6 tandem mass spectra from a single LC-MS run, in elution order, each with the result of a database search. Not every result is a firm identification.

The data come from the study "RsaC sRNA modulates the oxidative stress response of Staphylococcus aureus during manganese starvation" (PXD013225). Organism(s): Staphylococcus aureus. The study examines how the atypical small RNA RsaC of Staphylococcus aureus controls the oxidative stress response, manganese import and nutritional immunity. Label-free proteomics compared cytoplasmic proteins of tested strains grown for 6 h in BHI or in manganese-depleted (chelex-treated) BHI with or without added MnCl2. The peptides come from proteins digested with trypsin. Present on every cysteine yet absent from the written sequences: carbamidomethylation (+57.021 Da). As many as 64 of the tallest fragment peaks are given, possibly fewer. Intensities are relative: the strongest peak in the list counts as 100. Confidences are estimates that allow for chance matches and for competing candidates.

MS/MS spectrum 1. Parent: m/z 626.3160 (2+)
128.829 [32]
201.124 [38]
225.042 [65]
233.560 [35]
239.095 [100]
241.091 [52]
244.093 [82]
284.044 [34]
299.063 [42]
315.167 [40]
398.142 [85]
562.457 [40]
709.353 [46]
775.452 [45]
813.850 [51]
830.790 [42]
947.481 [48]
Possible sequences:
1) AGDVTVADTM(+15.99)KK [toss-up]
Fragment matches: [(709.35, "y6"), (244.09, "b3")]

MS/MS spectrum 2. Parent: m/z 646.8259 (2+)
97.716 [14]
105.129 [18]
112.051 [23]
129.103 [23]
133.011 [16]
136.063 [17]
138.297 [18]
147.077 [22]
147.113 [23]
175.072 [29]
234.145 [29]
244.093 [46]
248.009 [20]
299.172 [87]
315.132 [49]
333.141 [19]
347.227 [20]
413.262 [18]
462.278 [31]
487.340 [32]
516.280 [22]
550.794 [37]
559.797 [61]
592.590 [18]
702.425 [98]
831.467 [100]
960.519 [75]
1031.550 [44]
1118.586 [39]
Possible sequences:
1) SSSAEETNAIRK [near certain]
Mass error: +0.3 ppm
Fragment matches: [(147.11, "y1"), (487.34, "y4"), (702.43, "y6"), (831.47, "y7"), (960.52, "y8"), (1031.55, "y9"), (516.28, "y9++"), (1118.59, "y10"), (559.80, "y10++"), (175.07, "b2"), (333.14, "b4"), (129.10, "y1-H2O"), (550.79, "y10-H2O++"), (244.09, "b3-H2O"), (315.13, "b4-H2O"), (147.08, "a2"), (299.17, "int. NAI")]

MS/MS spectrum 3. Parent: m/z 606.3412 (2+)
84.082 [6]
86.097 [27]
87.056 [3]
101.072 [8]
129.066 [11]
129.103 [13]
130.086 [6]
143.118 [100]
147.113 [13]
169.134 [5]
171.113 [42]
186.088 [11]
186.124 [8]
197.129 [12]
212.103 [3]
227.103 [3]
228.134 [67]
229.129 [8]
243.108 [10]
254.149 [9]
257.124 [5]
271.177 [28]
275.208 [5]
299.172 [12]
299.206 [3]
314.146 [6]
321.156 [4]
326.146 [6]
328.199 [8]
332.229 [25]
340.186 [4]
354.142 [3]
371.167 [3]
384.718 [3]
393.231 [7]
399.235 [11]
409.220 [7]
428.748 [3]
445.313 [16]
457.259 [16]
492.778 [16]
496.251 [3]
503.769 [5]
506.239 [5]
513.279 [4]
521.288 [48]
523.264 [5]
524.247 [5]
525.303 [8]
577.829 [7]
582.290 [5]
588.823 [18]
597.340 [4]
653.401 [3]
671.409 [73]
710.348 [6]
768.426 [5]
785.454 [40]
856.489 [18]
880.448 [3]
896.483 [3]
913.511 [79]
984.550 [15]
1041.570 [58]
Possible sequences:
1) GLGAGANPEIGKK [near certain]
Mass error: +0.7 ppm
Fragment matches: [(147.11, "y1"), (275.21, "y2"), (332.23, "y3"), (445.31, "y4"), (671.41, "y6"), (785.45, "y7"), (393.23, "y7++"), (856.49, "y8"), (428.75, "y8++"), (913.51, "y9"), (457.26, "y9++"), (984.55, "y10"), (492.78, "y10++"), (1041.57, "y11"), (521.29, "y11++"), (577.83, "y12++"), (171.11, "b2"), (228.13, "b3"), (299.17, "b4"), (880.45, "b10"), (129.10, "y1-H2O"), (130.09, "y1-NH3"), (653.40, "y6-H2O"), (768.43, "y7-NH3"), (384.72, "y7-NH3++"), (896.48, "y9-NH3"), (409.22, "b6-H2O"), (523.26, "b7-H2O"), (524.25, "b7-NH3"), (143.12, "a2"), (271.18, "a4"), (597.34, "parent-H2O++"), (101.07, "int. GA-CO"), (129.07, "int. GA"), (186.09, "int. AN"), (186.12, "int. GK"), (212.10, "int. NP"), (227.10, "int. PE"), (243.11, "int. GAN"), (257.12, "int. GAGA"), (299.21, "int. IGK"), (314.15, "int. AGAN"), (340.19, "int. PEI"), (525.30, "int. PEIGK"), (84.08, "immonium K-NH3"), (86.10, "immonium L/I"), (87.06, "immonium N")]

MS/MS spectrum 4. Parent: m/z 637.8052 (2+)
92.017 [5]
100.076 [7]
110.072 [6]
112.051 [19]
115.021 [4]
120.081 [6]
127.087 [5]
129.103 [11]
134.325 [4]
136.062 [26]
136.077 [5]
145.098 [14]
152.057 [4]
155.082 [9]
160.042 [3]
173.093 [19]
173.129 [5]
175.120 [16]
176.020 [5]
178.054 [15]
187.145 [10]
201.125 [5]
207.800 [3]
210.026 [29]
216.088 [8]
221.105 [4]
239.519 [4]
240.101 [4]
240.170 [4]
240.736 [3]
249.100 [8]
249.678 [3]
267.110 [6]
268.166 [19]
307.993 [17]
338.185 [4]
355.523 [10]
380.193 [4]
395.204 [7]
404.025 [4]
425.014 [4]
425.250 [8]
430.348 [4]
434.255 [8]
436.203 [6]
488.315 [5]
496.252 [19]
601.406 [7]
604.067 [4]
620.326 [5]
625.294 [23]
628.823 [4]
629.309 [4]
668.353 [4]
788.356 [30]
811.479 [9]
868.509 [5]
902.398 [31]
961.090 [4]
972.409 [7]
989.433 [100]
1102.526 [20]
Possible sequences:
1) ATISNYETGYR [near certain]
Mass error: +1.5 ppm
Fragment matches: [(175.12, "y1"), (338.19, "y2"), (395.20, "y3"), (496.25, "y4"), (625.29, "y5"), (788.36, "y6"), (902.40, "y7"), (989.43, "y8"), (1102.53, "y9"), (173.09, "b2"), (972.41, "y8-NH3"), (155.08, "b2-H2O"), (268.17, "b3-H2O"), (145.10, "a2"), (173.13, "int. IS-CO"), (201.13, "int. IS"), (136.08, "immonium Y")]

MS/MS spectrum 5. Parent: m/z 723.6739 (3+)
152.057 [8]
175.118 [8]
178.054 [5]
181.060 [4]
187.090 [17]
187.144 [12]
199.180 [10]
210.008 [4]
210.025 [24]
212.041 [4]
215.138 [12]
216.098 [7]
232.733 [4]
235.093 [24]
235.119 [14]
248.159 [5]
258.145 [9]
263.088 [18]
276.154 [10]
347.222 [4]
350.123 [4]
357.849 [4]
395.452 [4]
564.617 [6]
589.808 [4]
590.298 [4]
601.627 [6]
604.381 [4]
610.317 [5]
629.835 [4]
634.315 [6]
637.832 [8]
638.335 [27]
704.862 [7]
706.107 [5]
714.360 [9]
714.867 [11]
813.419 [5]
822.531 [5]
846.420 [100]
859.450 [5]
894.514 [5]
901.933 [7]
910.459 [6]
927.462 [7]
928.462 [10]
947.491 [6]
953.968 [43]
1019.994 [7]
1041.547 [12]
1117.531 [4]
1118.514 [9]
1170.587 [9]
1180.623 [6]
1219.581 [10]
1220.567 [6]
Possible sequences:
1) MMSQPADTEEGRIEQYKR [very likely]
Mass error: +0.4 ppm; Protein's organism: Staphylococcus aureus
Fragment matches: [(175.12, "y1"), (589.81, "y9++"), (704.86, "y11++"), (846.42, "y14++"), (910.46, "y15++"), (953.97, "y16++"), (263.09, "b2"), (350.12, "b3"), (901.93, "y15-NH3++"), (235.09, "a2")]

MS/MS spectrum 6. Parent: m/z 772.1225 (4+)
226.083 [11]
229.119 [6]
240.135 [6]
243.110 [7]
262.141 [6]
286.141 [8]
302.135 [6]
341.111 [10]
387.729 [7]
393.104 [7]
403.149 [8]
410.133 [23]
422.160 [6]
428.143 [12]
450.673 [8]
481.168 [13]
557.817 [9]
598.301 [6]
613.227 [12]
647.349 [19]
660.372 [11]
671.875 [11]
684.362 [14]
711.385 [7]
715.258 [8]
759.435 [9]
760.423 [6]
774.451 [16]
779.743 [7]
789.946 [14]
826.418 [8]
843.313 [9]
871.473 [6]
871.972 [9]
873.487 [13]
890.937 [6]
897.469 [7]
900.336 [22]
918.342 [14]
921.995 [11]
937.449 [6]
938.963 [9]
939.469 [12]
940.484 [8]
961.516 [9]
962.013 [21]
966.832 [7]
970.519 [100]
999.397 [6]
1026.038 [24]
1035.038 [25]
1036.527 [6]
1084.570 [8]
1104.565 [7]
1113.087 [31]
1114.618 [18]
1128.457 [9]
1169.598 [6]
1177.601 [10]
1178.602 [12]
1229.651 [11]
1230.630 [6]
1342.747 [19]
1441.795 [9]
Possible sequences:
1) QNDSADTEGVEPTYHVLDLQNVLREDK [near certain]
Mass error: -0.9 ppm
Fragment matches: [(262.14, "y2"), (660.37, "y5"), (759.44, "y6"), (873.49, "y7"), (1114.62, "y9"), (557.82, "y9++"), (1229.65, "y10"), (1342.75, "y11"), (671.88, "y11++"), (1441.80, "y12"), (789.95, "y13++"), (871.47, "y14++"), (922.00, "y15++"), (970.52, "y16++"), (647.35, "y16+++"), (1035.04, "y17++"), (1084.57, "y18++"), (1113.09, "y19++"), (1177.60, "y20++"), (243.11, "b2"), (918.34, "b9"), (961.52, "y16-H2O++"), (962.01, "y16-NH3++"), (1026.04, "y17-H2O++"), (1104.57, "y19-NH3++"), (226.08, "b2-NH3"), (341.11, "b3-NH3"), (428.14, "b4-NH3"), (613.23, "b6-H2O"), (715.26, "b7-NH3"), (843.31, "b8-H2O"), (900.34, "b9-H2O"), (999.40, "b10-H2O"), (1128.46, "b11-H2O"), (229.12, "int. VE"), (286.14, "int. EGV"), (403.15, "int. DTEG"), (598.30, "int. PTYHV"), (711.39, "int. PTYHVL"), (871.97, "y14++ 13C")]